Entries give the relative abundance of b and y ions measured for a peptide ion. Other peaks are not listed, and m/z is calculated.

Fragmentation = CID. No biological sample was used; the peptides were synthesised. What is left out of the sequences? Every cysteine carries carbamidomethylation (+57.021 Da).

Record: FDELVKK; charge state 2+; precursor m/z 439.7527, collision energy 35
616.403 = 100% "y5", 263.103 = 58% "b2", 731.430 = 40% "y6", 487.360 = 30% "y4", 374.276 = 20% "y3", 505.229 = 17% "b4",
392.145 = 17% "b3", 604.298 = 17% "b5", 732.393 = 12% "b6", 275.208 = 12% "y2", 366.219 = 10% "y6++", 366.700 = 10% "b6++",
147.113 = 10% "y1", 308.705 = 8% "y5++", 244.184 = 1% "y4++"

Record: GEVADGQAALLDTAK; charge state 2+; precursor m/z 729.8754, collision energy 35
802.467 = 100% "y8", 987.547 = 97% "y10", 1102.574 = 89% "y11", 434.225 = 81% "y4", 547.309 = 72% "y5", 1025.526 = 70% "b11",
636.843 = 69% "y13++", 660.393 = 69% "y6", 1173.611 = 69% "y12", 912.442 = 44% "b10", 799.358 = 33% "b9", 657.284 = 32% "b7",
472.204 = 27% "b5", 286.140 = 26% "b3", 930.525 = 24% "y9", 1140.553 = 21% "b12", 319.198 = 19% "y3", 587.309 = 18% "y12++",
357.177 = 15% "b4", 529.225 = 10% "b6", 1312.638 = 9% "b14", 1241.601 = 7% "b13", 1272.679 = 5% "y13", 731.430 = 2% "y7",
218.150 = 2% "y2", 551.791 = 2% "y11++", 701.365 = 2% "y14++", 494.277 = 1% "y10++", 366.219 = 1% "y7++", 728.321 = 1% "b8"

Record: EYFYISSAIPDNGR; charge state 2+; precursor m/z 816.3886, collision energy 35
558.263 = 100% "y5", 1074.514 = 64% "b9", 671.347 = 22% "y6", 916.448 = 17% "y9", 961.430 = 15% "b8", 716.329 = 8% "b5",
742.384 = 7% "y7", 829.416 = 6% "y8", 1029.532 = 6% "y10", 346.183 = 4% "y3", 603.245 = 3% "b4", 803.361 = 3% "b6",
1192.596 = 2% "y11", 890.393 = 2% "b7", 440.182 = 2% "b3", 670.336 = 1% "y12++", 461.210 = 1% "y4", 1400.637 = 1% "b12",
293.113 = 1% "b2", 1339.664 = 1% "y12", 1171.567 = 1% "b10", 596.801 = 1% "y11++", 1286.594 = 1% "b11", 751.867 = 1% "y13++",
232.140 = 1% "y2", 1457.658 = 1% "b13", 415.212 = 1% "y8++"